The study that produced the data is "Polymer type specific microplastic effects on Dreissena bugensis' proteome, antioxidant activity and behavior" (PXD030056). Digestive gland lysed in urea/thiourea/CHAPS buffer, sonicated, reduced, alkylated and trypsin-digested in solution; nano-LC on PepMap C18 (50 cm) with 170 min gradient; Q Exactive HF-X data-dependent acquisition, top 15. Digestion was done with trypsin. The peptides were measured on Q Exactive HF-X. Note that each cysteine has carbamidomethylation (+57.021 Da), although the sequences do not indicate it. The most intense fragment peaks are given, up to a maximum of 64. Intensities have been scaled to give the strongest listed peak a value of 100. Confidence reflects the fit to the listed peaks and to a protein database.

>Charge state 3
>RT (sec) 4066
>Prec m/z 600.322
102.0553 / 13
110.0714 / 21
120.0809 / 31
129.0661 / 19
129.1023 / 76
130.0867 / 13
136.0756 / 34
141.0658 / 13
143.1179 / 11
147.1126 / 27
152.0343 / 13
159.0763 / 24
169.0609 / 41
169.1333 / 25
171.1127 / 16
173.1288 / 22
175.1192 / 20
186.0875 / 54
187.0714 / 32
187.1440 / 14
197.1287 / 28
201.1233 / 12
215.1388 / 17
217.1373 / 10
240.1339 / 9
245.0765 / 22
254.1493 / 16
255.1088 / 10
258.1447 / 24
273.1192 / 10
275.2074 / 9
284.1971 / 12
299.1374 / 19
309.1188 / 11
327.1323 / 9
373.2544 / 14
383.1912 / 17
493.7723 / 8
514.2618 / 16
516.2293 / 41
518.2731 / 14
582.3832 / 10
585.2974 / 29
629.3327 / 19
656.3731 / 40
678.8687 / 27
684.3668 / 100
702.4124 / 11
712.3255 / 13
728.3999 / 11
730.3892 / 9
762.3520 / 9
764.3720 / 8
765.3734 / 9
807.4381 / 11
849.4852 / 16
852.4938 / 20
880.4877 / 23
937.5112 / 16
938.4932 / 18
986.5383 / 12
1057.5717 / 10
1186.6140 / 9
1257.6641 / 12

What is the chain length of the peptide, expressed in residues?
The peptide has 17 residues.

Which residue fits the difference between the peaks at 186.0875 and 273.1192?
The separation is 87.0317, consistent with serine (S) at residue mass 87.0320.

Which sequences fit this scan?
GQSAVVAEAHFLENAKK
Confidence: 99%
Next best: none in contention

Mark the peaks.
102.0553 imm E | 110.0714 imm H | 120.0809 imm F | 129.1023 y1-H2O | 130.0867 y1-NH3 | 147.1126 y1 | 169.0609 b2-NH3 | 186.0875 b2 | 240.1339 internal SAV-H2O | 255.1088 b3-H2O | 258.1447 internal SAV | 273.1192 b3 | 275.2074 y2 | 327.1323 b4-NH3 | 493.7723 y8 2+ | 585.2974 y10-NH3 2+ | 629.3327 y11 2+ | 678.8687 y12 2+ | 702.4124 y6 | 728.3999 y13 2+ | 807.4381 y15 2+ | 849.4852 y7 | 986.5383 y8 | 1057.5717 y9 | 1186.6140 y10 | 1257.6641 y11
Probable co-eluting peptide: RLEDAVPVGED [z=2] - 514.2618 b4 | 516.2293 y5 | 684.3668 b6 | 880.4877 b8 | 937.5112 b9